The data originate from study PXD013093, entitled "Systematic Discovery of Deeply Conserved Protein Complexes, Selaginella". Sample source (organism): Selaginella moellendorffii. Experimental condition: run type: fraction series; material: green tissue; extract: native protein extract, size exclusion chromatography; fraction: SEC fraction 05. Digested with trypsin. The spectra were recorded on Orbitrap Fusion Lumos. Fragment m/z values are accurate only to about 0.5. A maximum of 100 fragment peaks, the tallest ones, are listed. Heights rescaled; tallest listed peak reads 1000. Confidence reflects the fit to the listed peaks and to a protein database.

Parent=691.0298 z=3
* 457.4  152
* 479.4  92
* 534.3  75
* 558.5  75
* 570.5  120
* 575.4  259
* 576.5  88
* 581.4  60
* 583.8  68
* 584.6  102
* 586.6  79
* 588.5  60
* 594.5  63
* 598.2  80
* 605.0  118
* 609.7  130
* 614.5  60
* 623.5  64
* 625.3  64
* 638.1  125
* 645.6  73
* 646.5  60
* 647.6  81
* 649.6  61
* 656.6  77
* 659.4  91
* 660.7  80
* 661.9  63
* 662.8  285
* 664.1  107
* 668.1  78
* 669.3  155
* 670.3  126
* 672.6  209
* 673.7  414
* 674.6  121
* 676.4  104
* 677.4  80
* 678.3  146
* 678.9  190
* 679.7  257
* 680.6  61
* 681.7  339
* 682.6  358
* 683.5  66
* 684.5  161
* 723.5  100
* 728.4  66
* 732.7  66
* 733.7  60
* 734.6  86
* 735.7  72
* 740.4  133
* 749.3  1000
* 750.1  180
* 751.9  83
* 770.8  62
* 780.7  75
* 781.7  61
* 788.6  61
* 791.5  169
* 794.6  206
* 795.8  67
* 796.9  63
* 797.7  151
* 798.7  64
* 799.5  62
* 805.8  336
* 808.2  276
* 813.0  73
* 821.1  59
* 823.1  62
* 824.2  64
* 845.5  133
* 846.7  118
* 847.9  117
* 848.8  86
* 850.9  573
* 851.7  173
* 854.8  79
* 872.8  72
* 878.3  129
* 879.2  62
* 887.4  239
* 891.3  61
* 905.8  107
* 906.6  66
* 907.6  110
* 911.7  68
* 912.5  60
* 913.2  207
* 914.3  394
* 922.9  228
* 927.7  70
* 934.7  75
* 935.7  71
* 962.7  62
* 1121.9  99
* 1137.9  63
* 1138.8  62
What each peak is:
457.4,y4
570.5,y5 +I
684.5,y6 +N
797.7,y7 +L
749.3,y14++
805.8,y15++ +L
922.9,y17++ +AY
575.4,b5
672.6,b6 +P
581.4,b11++
638.1,b12++ +L
808.2,b15++ +LNI
576.5,b5 M+1
798.7,y7 M+1
Candidate: NLAYLPGGNNM[Oxidation]LLNINPAR
Certainty: near certain, 99%
PTMs: oxidation on M11
Calculated monoisotopic mass: 2070.0680 Da
Backbone bonds with an ion: 9 of 18
Protein: Prohibitin (SELMODRAFT_144735, D8QQF5)
Order taken from the database: N1-L2, A3-Y4, G7-M11, N16-R19